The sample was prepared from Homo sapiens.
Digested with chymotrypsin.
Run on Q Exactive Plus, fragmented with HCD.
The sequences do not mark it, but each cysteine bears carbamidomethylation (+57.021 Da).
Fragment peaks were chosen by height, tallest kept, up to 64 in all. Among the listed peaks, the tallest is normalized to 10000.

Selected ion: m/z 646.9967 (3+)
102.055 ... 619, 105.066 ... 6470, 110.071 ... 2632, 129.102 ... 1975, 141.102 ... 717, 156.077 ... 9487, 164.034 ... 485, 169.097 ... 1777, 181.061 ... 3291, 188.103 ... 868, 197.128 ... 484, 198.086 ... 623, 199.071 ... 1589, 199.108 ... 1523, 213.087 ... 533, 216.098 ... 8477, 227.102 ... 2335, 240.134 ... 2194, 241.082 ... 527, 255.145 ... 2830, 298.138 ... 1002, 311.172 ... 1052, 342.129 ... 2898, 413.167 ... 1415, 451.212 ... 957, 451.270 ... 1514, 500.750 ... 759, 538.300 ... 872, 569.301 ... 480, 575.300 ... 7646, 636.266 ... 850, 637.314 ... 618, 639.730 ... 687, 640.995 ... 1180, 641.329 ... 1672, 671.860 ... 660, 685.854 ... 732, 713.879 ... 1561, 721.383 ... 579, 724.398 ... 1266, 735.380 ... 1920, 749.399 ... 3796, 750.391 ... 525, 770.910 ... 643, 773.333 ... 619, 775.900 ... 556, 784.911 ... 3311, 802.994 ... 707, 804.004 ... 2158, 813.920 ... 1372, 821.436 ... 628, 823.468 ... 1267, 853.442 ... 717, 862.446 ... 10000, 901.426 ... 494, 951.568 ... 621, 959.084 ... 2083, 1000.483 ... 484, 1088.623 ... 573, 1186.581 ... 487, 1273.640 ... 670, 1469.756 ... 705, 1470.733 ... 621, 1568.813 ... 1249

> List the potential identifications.
SQPEAGGSHHKVSVSPVVH
Chance of being right: 0.99

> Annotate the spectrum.
y1 156.077; y2 255.145; y4 451.270; y5 538.300; y7 724.398; y8 823.468; y9 951.568; y10 1088.623; y14(2+) 713.879; y15(2+) 749.399; y16(2+) 813.920; y17(2+) 862.446; y17(3+) 575.300; b2 216.098; y17-18(2+) 853.442; b2-18 198.086; b2-17 199.071; a2 188.103; parent-18(3+) 640.995; int(PV) 197.128; int(PE-28) 199.108; int(PE) 227.102; int(PEA) 298.138; E immonium 102.055; H immonium 110.071; parent-18(3+) iso1 641.329